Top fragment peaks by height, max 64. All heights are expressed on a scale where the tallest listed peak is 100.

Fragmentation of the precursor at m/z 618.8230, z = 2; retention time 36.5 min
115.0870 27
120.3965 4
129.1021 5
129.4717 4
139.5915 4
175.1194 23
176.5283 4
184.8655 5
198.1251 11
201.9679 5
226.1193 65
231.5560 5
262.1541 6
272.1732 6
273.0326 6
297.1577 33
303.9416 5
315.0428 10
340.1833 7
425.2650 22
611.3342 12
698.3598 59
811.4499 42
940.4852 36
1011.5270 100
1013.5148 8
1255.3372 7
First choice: PQAEISGEHLR
Assignment confidence: 0.99
Theoretical neutral mass: 1235.6258 Da; Matched intensity: 78%; Backbone bonds with an ion: 7 of 10; Source protein: Glypican-1 (GPC1, P35052); Residues: 50-60
Ions assigned:
y1: 175.1194
y3: 425.2650
y5: 611.3342
y6: 698.3598
y7: 811.4499
y8: 940.4852
y9: 1011.5270
b2: 226.1193
b3: 297.1577
a2: 198.1251

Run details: Taxon: Homo sapiens. Fragmentation mode: HCD.